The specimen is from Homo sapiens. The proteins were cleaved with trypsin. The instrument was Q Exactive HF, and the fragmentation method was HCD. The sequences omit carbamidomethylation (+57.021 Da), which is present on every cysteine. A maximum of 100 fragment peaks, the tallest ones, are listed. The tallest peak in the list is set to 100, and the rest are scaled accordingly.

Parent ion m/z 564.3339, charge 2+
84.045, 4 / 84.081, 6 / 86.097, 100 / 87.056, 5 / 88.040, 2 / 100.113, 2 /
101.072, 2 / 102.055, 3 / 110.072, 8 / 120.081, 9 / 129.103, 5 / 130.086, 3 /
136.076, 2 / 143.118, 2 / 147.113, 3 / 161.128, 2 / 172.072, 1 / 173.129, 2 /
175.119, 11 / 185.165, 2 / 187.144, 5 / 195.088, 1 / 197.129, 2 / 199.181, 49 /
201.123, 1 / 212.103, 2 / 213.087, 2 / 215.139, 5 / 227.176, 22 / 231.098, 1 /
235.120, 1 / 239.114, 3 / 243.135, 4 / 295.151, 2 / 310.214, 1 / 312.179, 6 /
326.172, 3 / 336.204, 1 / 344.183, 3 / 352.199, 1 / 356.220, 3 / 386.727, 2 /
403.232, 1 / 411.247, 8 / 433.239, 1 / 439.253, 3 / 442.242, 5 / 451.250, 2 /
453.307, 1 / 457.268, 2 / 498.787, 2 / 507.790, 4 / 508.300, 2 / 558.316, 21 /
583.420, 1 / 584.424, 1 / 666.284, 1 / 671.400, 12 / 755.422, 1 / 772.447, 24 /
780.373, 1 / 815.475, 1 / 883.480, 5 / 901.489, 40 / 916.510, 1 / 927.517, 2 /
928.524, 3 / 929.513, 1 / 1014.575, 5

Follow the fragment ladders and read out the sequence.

Taking the precursor at m/z 564.3339 with its charge of 2+, we get a neutral mass of 1126.653 Da.

y ions, from the C-terminus, starting at water plus a proton (19.018):
y1 175.119: +156.101 = R
y2 312.179: +137.060 = H
y3 411.247: +99.068 = V
y4 558.316: +147.069 = F
y5 671.400: +113.084 = L/I
y6 772.447: +101.047 = T
y7 901.489: +129.042 = E
y8 1014.575: +113.086 = L/I
Between the last y ion and the whole peptide (MH+): 113.09 = L/I

Starting from a proton (1.007), the b series reads from the N-terminus:
b2 227.176: +226.169 = a mass that would fit L/I + L/I
b3 356.220: +129.044 = E
b4 457.268: +101.048 = T

The peptide matched here is LLETLFVHR; its mass is calculated as 1126.650 Da. These steps cannot tell L from I.

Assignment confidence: confident, 99%
Fragment matches:
mz,ion
175.119,y1
312.179,y2
411.247,y3
558.316,y4
671.400,y5
336.204,y5++
772.447,y6
386.727,y6++
901.489,y7
451.250,y7++
1014.575,y8
507.790,y8++
227.176,b2
356.220,b3
457.268,b4
295.151,y2-NH3
755.422,y6-NH3
883.480,y7-H2O
442.242,y7-H2O++
498.787,y8-H2O++
439.253,b4-H2O
199.181,a2
187.144,int. TL-CO
197.129,int. TL-H2O
213.087,int. ET-H2O
215.139,int. TL
231.098,int. ET
243.135,int. LE
326.172,int. LET-H2O
344.183,int. LET
84.045,imm E-H2O
86.097,imm L/I
102.055,imm E
110.072,imm H
120.081,imm F